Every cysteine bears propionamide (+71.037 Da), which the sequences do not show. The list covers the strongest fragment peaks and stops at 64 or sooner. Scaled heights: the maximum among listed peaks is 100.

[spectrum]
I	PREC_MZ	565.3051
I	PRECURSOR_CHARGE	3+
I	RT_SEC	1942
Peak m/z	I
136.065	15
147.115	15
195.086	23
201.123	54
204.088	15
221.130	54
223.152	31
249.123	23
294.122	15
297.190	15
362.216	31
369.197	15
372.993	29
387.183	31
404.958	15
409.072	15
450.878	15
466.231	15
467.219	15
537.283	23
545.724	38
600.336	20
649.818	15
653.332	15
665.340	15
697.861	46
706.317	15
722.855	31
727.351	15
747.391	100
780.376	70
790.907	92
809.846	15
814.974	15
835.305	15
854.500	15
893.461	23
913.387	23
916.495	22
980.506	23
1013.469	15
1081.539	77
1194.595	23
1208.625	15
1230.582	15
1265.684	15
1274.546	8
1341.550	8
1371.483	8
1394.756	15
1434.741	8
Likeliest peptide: LSVEALTSLDGEFKGK
How sure: 0.99
Monoisotopic mass: 1692.8934 Da | Share of listed intensity explained: 42% | Cleavages seen: 9 of 15 | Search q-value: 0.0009 | Protein match: creatine kinase (ckma, A0A8C4GJ74) | Protein positions: 157-172 | Precursor neutral mass: 1692.893 Da | Order not shown by the fragments: A5-L6, D10-G15
Annotation: y1 147.115; y7 780.376; y8 893.461; y9 980.506; y10 1081.539; y12 1265.684; y13^2 697.861; y14^2 747.391; y15^2 790.907; b2 201.123; internal SVEA 387.183

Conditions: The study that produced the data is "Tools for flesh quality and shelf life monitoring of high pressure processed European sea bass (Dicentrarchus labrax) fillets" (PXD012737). Taxonomy: Dicentrarchus labrax. The study tests how high pressure processing (600 MPa, 25 °C, 5 min) affects the quality and shelf life of European sea bass fillets stored at 2 °C, compared with unprocessed control fillets. Label-free SWATH-MS proteomics was run on pooled myofibrillar and sarcoplasmic protein extracts from control and processed fillets after short-term and long-term storage. Conditions of this sample: run type: pooled QC. Protease used: trypsin. These spectra were measured on TripleTOF 5600.